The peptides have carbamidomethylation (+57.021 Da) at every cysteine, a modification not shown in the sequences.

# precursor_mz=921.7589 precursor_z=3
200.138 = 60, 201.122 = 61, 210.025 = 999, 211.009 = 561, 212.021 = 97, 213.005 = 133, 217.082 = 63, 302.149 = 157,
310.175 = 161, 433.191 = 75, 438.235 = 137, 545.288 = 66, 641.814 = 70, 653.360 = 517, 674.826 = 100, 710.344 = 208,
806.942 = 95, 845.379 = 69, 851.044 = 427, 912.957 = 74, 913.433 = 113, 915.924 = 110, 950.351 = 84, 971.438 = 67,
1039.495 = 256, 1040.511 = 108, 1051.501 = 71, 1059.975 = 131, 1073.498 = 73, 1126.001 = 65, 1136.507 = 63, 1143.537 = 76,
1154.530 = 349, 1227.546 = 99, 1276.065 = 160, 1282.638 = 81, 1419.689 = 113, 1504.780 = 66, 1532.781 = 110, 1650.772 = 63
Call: VIPGFMCQGGDFTAKN(deam)GTGGESIYGAK (90%)
Mods: deamidation on N16; Calculated mass: 2762.2680 Da; Error: -4.7 ppm; Matched intensity: 36%; Bond coverage: 8 of 26; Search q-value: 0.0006; Protein match: Peptidyl-prolyl cis-trans isomerase CYP18-4 (CYP18-4, Q42406); Position in protein: 63-89; Species: Arabidopsis thaliana
Labelled peaks:
  200.138 y2-H2O
  201.122 y2-NH3
  302.149 PGF internal
  433.191 PGFM internal
  438.235 y4
  641.814 y13++
  851.044 y25+++
  915.924 y19++
  971.438 y20-NH3++
  1039.495 y11
  1059.975 y21++
  1136.507 y12-H2O
  1154.530 y12
  1227.546 y24++
  1276.065 y25++
  1282.638 y13

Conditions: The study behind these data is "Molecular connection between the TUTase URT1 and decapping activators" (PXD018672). The sample is from Arabidopsis thaliana. Digestion: trypsin.